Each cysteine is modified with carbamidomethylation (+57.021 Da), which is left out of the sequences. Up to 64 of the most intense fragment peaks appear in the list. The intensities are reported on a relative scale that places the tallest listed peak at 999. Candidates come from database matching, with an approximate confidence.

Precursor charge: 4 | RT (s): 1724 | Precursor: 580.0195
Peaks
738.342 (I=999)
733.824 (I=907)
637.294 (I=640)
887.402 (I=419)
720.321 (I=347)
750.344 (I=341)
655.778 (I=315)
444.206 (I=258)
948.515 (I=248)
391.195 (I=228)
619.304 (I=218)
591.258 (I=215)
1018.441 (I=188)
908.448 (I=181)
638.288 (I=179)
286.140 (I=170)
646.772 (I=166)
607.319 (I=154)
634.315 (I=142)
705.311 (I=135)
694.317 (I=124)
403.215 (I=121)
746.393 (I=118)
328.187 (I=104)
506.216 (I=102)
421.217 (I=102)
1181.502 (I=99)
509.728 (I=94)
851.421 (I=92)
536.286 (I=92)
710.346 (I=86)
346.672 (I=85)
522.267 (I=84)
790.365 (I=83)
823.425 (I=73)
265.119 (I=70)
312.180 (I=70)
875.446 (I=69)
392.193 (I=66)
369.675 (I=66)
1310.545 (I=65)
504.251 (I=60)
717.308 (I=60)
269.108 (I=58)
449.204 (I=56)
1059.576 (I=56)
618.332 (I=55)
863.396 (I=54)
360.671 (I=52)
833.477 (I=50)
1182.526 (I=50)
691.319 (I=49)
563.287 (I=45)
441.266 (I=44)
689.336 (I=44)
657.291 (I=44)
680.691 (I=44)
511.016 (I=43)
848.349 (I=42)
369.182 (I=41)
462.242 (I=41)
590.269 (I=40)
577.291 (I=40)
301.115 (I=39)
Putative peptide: RTYTDTIGVEYMHMLDSER
Confidence: very strong, 99%
Other contenders: none
Modifications: none | Molecular formula: C98H153N27O34S2 | Monoisotopic mass: 2316.0515 Da | Precursor mass error: -1.1 ppm | Share of listed intensity explained: 70% | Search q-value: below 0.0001
Peak labels: 265.119 (int(TY)), 269.108 (int(MH)), 286.140 (int(GVE)), 360.671 (b6-18(2+)), 369.675 (b6(2+)), 391.195 (y3), 421.217 (b3), 444.206 (y7(2+)), 449.204 (int(GVEY)), 504.251 (b4-18), 506.216 (y4), 509.728 (y8(2+)), 522.267 (b4), 591.258 (y9(2+)), 619.304 (y5), 637.294 (b5), 646.772 (y10-18(2+)), 655.778 (y10(2+)), 705.311 (y11(2+)), 710.346 (a6), 733.824 (y12(2+)), 738.342 (b6), 750.344 (y6), 790.365 (y13(2+)), 823.425 (a7), 851.421 (b7), 887.402 (y7), 908.448 (b8), 1018.441 (y8), 1181.502 (y9), 1310.545 (y10)
Likely also present: VIDLLAPYTR/2 at m/z 580.84, with 328.187 (b3), 536.286 (y4), 607.319 (y5), 948.515 (y8)

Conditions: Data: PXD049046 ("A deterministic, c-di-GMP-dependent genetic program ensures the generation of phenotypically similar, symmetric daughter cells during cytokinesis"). Sample: Myxococcus xanthus. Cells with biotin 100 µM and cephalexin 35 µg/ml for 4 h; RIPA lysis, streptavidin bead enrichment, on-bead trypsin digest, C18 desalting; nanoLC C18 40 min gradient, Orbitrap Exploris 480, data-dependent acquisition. Conditions of this sample: material: cells; treatment: biotin 100 µM and cephalexin 35 µg/ml; time: 4 h; medium: 1% CTT liquid medium; extract: streptavidin enrichment of biotinylated proteins, on-bead tryptic digest. The proteins were cleaved with trypsin. How were the spectra acquired? On Orbitrap Exploris 480, using HCD.